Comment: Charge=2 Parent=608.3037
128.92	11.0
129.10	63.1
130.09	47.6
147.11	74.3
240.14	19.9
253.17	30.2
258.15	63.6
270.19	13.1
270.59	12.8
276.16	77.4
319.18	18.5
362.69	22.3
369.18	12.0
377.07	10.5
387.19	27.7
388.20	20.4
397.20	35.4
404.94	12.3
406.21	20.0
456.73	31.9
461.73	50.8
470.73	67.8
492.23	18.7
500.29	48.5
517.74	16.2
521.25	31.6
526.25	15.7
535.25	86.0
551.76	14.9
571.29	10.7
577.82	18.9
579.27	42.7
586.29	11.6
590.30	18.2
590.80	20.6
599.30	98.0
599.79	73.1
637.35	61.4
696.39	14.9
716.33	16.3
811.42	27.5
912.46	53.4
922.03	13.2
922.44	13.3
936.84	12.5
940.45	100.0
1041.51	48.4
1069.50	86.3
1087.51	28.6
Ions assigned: 147.11 [y1], 276.16 [y2], 492.23 [y4], 579.27 [y5], 716.33 [y6], 551.76 [y9 2+], 270.19 [b2], 500.29 [b4], 637.35 [b5], 319.18 [b5 2+], 362.69 [b6 2+], 811.42 [b7], 406.21 [b7 2+], 940.45 [b8], 470.73 [b8 2+], 1069.50 [b9], 535.25 [b9 2+], 129.10 [y1-H2O], 130.09 [y1-NH3], 258.15 [y2-H2O], 387.19 [y3-H2O], 253.17 [b2-NH3], 397.20 [b7-H2O 2+], 922.44 [b8-H2O], 461.73 [b8-H2O 2+], 526.25 [b9-H2O 2+], 912.46 [a8], 1041.51 [a9], 599.30 [precursor-H2O 2+], 599.79 [precursor-NH3 2+]
First choice: LRTEHSSEEK, 0.99
Calculated monoisotopic mass: 1214.5891 Da
Mass error: +3.1 ppm
Cleavages seen: 8 of 9
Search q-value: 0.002
Organism: Trichoplusia ni
Measured neutral mass: 1214.593 Da

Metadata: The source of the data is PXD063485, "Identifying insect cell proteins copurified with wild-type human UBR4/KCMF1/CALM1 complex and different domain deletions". This sample is of Trichoplusia ni origin. The sample: strain: High Five cells; material: purified recombinant human UBR4/KCMF1/CALM1 complex with copurified insect proteins; extract: HisTrap affinity and size-exclusion purification. The sample was digested using trypsin. Fragmentation was carried out by HCD, with Orbitrap Exploris 480 as the instrument.